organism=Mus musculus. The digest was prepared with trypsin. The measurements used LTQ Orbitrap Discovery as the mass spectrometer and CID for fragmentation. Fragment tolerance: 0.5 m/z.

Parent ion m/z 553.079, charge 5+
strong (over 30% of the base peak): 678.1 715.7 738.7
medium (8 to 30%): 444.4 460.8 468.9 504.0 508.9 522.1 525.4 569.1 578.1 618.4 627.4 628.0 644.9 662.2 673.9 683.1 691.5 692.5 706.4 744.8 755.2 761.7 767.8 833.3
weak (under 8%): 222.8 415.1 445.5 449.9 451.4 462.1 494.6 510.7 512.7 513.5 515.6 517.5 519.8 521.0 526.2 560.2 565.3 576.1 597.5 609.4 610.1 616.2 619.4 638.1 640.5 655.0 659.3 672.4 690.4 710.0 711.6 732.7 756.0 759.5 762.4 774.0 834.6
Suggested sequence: ADYEKHKVYAC[Propionamide]EVTHQGLSSPVTK
Confidence: 0.30
Alternatives: something unlisted [0.70]
Observed mass: 2760.359 Da
Peak annotations: {"y4+": 444.4, "y4+ M+1": 445.5, "y6+": 618.4, "y6+ M+1": 619.4, "y12++": 627.4, "b17+++": 678.1, "b18+++": 715.7, "b12++": 755.2}